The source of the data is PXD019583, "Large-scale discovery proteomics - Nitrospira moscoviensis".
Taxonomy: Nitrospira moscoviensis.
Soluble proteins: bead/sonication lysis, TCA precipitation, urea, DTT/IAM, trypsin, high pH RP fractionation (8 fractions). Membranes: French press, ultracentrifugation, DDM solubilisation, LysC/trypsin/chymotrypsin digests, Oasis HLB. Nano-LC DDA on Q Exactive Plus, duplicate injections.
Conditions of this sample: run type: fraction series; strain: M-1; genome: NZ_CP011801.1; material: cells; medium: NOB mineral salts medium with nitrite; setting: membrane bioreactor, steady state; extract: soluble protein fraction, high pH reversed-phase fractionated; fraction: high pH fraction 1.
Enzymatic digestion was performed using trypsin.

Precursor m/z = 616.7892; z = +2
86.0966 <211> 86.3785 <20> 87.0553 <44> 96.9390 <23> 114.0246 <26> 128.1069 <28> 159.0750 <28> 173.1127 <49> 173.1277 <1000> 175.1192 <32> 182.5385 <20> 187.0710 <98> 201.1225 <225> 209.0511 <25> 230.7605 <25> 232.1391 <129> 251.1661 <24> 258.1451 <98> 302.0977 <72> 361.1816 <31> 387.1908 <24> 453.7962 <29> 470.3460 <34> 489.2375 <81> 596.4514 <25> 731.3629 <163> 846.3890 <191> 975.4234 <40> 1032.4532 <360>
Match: SLGEDLEQEGR
Confidence: 0.99
Formula: C49H81N15O22
Backbone bonds with an ion: 8 of 10
Protein: Segregation and condensation protein B (scpB, A0A0K2G9Y9)
Location: 89-99
Organism: Nitrospira moscoviensis
Stretches of unproven order: S1-L2, L6-E7
Fragment matches:
mz,ion
175.1192,y1
232.1391,y2
361.1816,y3
489.2375,y4
731.3629,y6
846.3890,y7
975.4234,y8
1032.4532,y9
201.1225,b2
258.1451,b3
387.1908,b4
173.1277,a2
159.0750,internal-GE-CO
187.0710,internal-GE
302.0977,internal-GED
86.0966,imm(L/I)